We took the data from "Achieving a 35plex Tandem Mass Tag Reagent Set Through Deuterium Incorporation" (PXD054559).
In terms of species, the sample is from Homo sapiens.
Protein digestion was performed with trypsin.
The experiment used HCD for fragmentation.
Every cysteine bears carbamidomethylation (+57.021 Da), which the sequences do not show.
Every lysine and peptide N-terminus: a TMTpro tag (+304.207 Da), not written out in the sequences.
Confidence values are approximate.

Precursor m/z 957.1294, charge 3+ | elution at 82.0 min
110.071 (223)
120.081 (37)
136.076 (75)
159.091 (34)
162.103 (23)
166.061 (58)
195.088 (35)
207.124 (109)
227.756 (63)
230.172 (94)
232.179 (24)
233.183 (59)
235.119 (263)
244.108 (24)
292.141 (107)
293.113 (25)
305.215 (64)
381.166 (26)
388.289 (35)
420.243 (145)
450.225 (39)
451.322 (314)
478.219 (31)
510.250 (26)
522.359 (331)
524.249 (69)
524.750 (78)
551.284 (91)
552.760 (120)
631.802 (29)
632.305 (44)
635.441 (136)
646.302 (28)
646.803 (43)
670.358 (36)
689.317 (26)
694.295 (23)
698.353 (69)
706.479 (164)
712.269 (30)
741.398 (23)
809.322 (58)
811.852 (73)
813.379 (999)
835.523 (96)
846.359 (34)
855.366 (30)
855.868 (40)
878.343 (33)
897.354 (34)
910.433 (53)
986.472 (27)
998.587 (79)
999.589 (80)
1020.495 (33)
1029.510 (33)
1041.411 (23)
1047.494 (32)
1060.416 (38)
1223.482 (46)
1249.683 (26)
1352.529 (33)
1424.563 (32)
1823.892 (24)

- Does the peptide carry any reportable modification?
  Nope.

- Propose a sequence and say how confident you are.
  DMFDPHGWSEDSYYEALAK (secure, 99%)

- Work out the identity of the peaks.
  [(451.322, "y1+"), (522.359, "y2+"), (635.441, "y3+"), (706.479, "y4+"), (835.523, "y5+"), (998.587, "y6+"), (420.243, "b1+"), (551.284, "b2+"), (698.353, "b3+"), (813.379, "b4+"), (910.433, "b5+"), (1047.494, "b6+"), (524.249, "b6++"), (552.760, "b7++"), (689.317, "b9++"), (1020.495, "y15-NH3++"), (670.358, "a3+"), (195.088, "int HG"), (207.124, "int PH-CO"), (235.119, "int PH"), (244.108, "int GW"), (292.141, "int PHG"), (293.113, "int YE"), (381.166, "int HGW"), (478.219, "int PHGW"), (694.295, "int PHGWSE"), (110.071, "immonium H"), (120.081, "immonium F"), (136.076, "immonium Y"), (159.091, "immonium W"), (305.215, "intact tag"), (524.750, "b6++ M+1"), (999.589, "y6+ M+1")]

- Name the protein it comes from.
  SAP30-binding protein (SAP30BP, Q9UHR5), residues 184 to 202.

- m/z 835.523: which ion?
  m/z 835.523 is identified as y5+, representing the last 5 residues (EALAK), charge 1+.

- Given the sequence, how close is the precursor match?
  Calculated m/z 957.1260 implies an error of +3.5 ppm.